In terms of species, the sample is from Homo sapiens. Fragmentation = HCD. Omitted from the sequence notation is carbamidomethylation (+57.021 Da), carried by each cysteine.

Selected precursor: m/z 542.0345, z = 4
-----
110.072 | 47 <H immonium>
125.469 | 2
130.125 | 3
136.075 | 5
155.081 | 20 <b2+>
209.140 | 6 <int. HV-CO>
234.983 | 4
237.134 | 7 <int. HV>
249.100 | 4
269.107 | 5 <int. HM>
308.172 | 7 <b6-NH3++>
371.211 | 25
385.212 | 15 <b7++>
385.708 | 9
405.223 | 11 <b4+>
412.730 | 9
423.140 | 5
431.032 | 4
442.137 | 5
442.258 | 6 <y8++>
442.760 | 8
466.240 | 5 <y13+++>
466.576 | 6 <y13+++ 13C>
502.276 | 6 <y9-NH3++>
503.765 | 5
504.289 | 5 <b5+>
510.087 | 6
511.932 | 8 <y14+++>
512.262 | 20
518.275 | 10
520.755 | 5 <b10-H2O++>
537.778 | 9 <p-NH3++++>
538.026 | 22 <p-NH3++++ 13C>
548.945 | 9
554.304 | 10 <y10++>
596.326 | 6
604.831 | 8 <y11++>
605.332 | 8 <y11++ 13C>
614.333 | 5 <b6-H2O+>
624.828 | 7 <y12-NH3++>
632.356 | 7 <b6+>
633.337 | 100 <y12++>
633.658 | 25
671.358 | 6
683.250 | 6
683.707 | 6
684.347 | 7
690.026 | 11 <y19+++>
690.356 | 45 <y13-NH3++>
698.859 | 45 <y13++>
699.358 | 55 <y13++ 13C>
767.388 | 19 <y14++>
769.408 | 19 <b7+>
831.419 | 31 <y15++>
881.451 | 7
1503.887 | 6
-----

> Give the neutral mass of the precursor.
Subtract 1.00728 from the m/z and multiply the result by 4: 2164.109 Da.

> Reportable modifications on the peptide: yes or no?
No reportable modification.

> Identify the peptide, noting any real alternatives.
1) PGLHVQHMGTSHGITRPSPR | secure

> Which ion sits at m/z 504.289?
The peak at m/z 504.289 is b5+: the first 5 residues (PGLHV), charge 1+.

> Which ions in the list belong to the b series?
b2, b4, b5, b6 and b7.

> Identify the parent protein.
Coiled-coil domain-containing protein 6 (CCDC6, Q16204), residues 396 to 415.